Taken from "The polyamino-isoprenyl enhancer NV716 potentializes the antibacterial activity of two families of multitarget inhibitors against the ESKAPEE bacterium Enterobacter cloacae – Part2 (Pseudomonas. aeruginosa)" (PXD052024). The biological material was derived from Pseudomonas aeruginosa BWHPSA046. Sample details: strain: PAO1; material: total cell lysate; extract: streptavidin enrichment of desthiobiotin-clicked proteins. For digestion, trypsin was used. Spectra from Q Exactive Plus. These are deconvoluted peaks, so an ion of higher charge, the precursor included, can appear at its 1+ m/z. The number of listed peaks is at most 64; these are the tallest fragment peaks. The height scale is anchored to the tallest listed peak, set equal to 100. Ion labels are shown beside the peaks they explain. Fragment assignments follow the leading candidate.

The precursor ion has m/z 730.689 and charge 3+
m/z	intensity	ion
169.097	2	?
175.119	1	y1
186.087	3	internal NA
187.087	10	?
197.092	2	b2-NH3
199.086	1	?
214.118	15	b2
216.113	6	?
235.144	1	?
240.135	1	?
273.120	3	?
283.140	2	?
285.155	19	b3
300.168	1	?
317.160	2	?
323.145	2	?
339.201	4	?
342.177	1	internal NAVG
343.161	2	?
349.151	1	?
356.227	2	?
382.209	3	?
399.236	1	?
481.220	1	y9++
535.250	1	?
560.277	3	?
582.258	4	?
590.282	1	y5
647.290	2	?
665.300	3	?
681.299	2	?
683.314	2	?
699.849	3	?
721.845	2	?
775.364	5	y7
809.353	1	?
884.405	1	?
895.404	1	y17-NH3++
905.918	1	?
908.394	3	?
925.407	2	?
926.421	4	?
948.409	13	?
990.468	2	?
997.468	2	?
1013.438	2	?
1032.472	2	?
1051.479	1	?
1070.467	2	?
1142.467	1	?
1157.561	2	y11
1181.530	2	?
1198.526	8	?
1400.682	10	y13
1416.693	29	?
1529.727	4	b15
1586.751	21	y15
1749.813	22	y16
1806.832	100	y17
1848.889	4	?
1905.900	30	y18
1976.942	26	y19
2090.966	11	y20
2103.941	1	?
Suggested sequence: VNAVGYGESRPVADNATAE(+57.02)GR
Assignment confidence: likely, 70%
Runners-up: none